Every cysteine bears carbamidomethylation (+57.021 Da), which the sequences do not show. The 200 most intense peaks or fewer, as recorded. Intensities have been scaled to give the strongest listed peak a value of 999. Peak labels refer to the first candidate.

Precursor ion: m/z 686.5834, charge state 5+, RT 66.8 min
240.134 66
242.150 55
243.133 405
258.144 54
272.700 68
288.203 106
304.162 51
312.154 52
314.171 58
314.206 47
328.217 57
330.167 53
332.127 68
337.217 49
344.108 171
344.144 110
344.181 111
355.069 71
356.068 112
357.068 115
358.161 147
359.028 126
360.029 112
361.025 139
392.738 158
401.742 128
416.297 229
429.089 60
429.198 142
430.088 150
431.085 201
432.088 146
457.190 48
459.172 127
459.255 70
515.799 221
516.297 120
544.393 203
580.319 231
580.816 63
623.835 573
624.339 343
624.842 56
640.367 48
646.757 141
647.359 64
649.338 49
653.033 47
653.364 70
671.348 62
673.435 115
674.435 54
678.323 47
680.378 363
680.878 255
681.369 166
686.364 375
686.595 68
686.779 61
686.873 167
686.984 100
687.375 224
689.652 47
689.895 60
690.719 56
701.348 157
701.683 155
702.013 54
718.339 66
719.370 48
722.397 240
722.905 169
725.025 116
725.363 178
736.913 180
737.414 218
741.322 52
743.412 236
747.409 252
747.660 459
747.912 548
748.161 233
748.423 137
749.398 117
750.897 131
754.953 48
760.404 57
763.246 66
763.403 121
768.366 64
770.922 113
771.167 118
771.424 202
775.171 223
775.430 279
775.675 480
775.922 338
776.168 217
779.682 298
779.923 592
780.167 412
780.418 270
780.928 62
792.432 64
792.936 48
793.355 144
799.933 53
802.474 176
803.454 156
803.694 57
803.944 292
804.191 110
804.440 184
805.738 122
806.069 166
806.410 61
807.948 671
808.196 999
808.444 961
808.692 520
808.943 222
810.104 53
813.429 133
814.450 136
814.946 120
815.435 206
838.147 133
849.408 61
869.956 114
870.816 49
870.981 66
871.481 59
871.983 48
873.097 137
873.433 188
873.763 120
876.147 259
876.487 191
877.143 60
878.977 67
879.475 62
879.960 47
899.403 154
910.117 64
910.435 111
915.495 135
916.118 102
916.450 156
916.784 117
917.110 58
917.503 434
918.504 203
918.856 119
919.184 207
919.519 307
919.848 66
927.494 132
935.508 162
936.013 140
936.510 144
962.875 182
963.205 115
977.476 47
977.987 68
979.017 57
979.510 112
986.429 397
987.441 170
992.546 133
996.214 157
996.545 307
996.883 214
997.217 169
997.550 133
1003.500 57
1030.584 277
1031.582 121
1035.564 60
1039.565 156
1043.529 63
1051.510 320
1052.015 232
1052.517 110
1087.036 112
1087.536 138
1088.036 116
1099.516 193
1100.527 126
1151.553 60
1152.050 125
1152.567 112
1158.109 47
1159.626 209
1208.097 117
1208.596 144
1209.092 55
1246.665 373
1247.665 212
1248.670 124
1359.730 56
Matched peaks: y4++ = 272.700; y2+ = 288.203; int(LSE-H2O) = 312.154; b3+ = 314.206; y5-H2O++ = 328.217; int(LSE) = 330.167; y5++ = 337.217; int(IET) = 344.181; int(ELD) = 358.161; y6-H2O++ = 392.738; y6++ = 401.742; y3+ = 416.297; y7++ = 459.255; y8++ = 515.799; y8++ M+1 = 516.297; y4+ = 544.393; y9++ = 580.319; y9++ M+1 = 580.816; y10++ = 623.835; y10++ M+1 = 624.339; y10++ M+2 = 624.842; y5+ = 673.435; y5+ M+1 = 674.435; y11++ = 680.378; y11++ M+1 = 680.878; b17+++ = 690.719; y12++ = 736.913; y12++ M+1 = 737.414; y13-NH3++ = 792.432; y13-NH3++ M+1 = 792.936; y6+ = 802.474; y21+++ = 876.147; y21+++ M+1 = 876.487; y7+ = 917.503; y7+ M+1 = 918.504; y22+++ = 918.856; y22+++ M+1 = 919.184; y22+++ M+2 = 919.519; y22+++ M+3 = 919.848; y24+++ = 996.214; y24+++ M+1 = 996.545; y24+++ M+2 = 996.883; y24+++ M+3 = 997.217; y8+ = 1030.584; y8+ M+1 = 1031.582; b17++ = 1035.564; y9+ = 1159.626; y10+ = 1246.665; y10+ M+1 = 1247.665; y10+ M+2 = 1248.670
ID: SIIETMKDQQKREIKQLLSELDEEKKIR
Match confidence: very high, 99%
PTMs: none
Formula: C147H258N42O49S
Theoretical neutral mass: 3427.8709 Da
Source protein: SH3 domain-containing kinase-binding protein 1 (SH3KBP1, Q96B97)
Protein positions: 621-648
Protein's organism: Homo sapiens
Neutral mass: 3427.881 Da
Order not shown by the fragments: S1-I3, T5-M6, D8-Q16, I27-R28

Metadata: The analysed material came from Homo sapiens. Experimental condition: clinical group: rheumatoid arthritis; material: CD14+ monocytes; method: LC-MS/MS Q Exactive. The digest was prepared with trypsin. These are HCD spectra.